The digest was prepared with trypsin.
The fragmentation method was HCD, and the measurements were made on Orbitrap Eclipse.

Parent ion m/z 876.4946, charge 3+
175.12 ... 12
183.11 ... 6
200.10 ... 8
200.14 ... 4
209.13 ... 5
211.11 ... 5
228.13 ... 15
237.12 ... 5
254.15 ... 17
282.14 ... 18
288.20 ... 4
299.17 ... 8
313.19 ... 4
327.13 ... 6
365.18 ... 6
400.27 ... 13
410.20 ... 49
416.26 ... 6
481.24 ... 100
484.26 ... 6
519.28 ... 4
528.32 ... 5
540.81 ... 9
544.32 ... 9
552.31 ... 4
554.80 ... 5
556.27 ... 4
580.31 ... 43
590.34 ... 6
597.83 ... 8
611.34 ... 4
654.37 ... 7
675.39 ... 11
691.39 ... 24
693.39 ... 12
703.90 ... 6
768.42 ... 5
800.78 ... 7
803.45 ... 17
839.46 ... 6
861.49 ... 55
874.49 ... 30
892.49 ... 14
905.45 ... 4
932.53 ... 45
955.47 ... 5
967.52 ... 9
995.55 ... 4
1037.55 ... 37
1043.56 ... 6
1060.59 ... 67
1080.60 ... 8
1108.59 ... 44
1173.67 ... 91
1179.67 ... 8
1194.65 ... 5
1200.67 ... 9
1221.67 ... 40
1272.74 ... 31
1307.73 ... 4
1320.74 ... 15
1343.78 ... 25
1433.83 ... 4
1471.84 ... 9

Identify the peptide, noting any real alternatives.
LNPNDTKVLAQLVIAYAQFQPKR
Estimated probability: 99%

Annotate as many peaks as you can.
175.12: y1, 200.14: a2, 211.11: b2-NH3, 228.13: b2, 313.19: int LAQ, 327.13: int PND, 400.27: y3, 519.28: y8++, 528.32: y4, 554.80: y9++, 556.27: int PNDTK, 597.83: b11++, 611.34: y10++, 654.37: b12++, 675.39: y5, 703.90: b13++, 800.78: y21+++, 803.45: y6, 874.49: y7, 995.55: b9, 1037.55: y8, 1108.59: y9, 1194.65: b11, 1200.67: y21++, 1221.67: y10, 1307.73: b12, 1320.74: y11, 1433.83: y12